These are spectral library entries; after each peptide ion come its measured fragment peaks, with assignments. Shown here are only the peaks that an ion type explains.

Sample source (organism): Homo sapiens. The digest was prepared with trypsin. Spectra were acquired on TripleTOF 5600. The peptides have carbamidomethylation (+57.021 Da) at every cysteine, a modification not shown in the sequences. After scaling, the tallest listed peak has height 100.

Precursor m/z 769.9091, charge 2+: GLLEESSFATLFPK
  (86.098;100) L/I immonium
  (1255.638;61) y11
  (997.515;44) y9
  (1126.575;40) y10
  (391.232;38) y3
  (676.397;26) y6
  (358.209;24) internal LFP
  (129.104;17) y1-H2O
  (147.113;17) y1
  (171.115;15) b2
  (980.506;14) y9-NH3
Match probability: 99%

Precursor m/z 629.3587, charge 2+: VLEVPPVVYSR
  (817.461;100) y7
  (342.203;54) b3
  (1045.569;41) y9
  (213.156;40) b2
  (185.166;36) a2
  (916.522;35) y8
  (720.399;25) y6
  (86.098;23) L/I immonium
  (136.075;23) Y immonium
  (409.235;20) y7^2
  (312.175;15) y5^2
  (524.287;11) y4
  (294.183;10) internal VPP
  (702.393;8) y6-H2O
Match probability: 99%